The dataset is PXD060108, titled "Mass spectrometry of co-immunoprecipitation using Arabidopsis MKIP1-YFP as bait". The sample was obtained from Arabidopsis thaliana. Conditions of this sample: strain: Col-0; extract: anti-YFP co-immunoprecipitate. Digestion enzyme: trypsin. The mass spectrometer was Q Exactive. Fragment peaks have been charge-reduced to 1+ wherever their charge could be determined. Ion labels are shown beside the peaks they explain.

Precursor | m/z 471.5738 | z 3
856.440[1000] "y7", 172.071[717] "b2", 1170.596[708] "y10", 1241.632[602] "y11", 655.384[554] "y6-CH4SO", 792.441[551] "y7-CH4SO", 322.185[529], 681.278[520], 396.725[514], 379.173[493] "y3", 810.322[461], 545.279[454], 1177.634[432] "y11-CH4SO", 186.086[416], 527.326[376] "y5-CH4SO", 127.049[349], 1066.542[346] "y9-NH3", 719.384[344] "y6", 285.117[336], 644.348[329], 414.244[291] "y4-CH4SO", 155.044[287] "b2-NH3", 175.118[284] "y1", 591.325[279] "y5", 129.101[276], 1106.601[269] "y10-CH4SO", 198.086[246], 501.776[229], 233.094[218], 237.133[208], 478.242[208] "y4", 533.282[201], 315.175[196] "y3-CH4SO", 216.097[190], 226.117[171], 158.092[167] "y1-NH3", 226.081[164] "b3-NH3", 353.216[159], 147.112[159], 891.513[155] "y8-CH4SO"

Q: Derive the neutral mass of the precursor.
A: Applying (m/z − 1.00728) × 3 yields 1411.700 Da.

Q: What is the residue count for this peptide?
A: 13 amino acid residues.

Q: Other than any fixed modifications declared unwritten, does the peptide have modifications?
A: Yes, this peptide has oxidation on M12.

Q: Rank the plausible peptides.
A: GNASQVHQLVGM[+15.9949]R
Assignment confidence: 0.99